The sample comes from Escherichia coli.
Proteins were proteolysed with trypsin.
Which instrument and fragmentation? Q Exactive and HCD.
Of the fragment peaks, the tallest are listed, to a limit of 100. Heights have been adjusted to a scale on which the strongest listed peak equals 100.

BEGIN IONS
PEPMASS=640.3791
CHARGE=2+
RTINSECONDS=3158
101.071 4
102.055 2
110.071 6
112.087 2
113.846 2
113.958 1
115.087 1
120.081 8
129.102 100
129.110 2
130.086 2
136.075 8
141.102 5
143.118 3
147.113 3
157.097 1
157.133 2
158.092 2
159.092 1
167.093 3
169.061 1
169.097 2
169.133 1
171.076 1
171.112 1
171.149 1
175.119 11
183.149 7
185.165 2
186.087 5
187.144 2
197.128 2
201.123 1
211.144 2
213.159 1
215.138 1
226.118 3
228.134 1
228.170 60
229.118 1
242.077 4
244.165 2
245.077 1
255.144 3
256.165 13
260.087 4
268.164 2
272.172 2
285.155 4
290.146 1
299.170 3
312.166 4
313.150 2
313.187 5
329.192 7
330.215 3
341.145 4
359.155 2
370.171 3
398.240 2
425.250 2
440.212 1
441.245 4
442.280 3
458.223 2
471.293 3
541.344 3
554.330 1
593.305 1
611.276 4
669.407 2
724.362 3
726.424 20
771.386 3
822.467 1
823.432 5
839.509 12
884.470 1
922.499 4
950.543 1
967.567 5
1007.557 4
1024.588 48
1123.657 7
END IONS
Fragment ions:
101.071 Q immonium
112.087 R-NH3 immonium
129.102 a1
143.118 int LG-CO
157.097 b1
158.092 y1-NH3
171.112 int LG
175.119 y1
185.165 int VL-CO
186.087 int GQ
213.159 int VL
228.134 int QV
228.170 a2
255.144 y2-NH3
256.165 b2
268.164 int LGP
272.172 y2
285.155 int VGQ
299.170 int GQL
312.166 y3-NH3
313.187 b3
329.192 y3
398.240 int VGQL
425.250 y4-NH3
441.245 b4
442.280 y4
541.344 y5
554.330 b5
669.407 y6
726.424 y7
839.509 y8
950.543 y9-NH3
967.567 y9
1007.557 y10-NH3
1024.588 y10
1123.657 y11
Sequences that fit:
1) [Carbamidomethyl]-VVGQLGQVLGPR: probable
Monoisotopic mass: 1278.7408 Da | Precursor mass error: +2.2 ppm | From protein: Large ribosomal subunit protein uL1 (rplA, P0A7L2) | Organism: Escherichia coli | Order not shown by the fragments: none